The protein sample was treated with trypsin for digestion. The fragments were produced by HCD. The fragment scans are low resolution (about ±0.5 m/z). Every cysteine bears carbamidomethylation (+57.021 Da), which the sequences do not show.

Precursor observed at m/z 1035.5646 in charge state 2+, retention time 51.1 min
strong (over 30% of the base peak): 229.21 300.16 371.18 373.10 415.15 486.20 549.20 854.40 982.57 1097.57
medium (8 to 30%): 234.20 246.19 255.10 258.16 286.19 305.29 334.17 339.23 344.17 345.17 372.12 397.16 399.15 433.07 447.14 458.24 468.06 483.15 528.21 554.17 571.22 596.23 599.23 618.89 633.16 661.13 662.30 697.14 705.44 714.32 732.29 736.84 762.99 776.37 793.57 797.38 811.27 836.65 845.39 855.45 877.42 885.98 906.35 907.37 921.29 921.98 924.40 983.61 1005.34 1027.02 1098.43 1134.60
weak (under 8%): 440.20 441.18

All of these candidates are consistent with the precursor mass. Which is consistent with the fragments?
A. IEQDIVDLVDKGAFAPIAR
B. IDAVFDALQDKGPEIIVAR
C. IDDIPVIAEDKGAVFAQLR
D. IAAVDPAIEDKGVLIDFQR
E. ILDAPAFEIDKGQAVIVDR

B, IDAVFDALQDKGPEIIVAR.

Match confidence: 0.99
Fragment assignments: 229.21: b2, 246.19: y2, 300.16: b3, 345.17: y3, 371.18: a4, 399.15: b4, 440.20: y4-H2O, 441.18: y4-NH3, 458.24: y4, 528.21: b5-H2O, 549.20: y10++, 571.22: y5, 633.16: a6, 705.44: y13++, 714.32: b7-H2O, 732.29: b7, 762.99: y14++, 797.38: y7, 845.39: b8, 854.40: y8, 855.45: y8 isotope, 885.98: y16++, 982.57: y9, 983.61: y9 isotope, 1097.57: y10, 1098.43: y10 isotope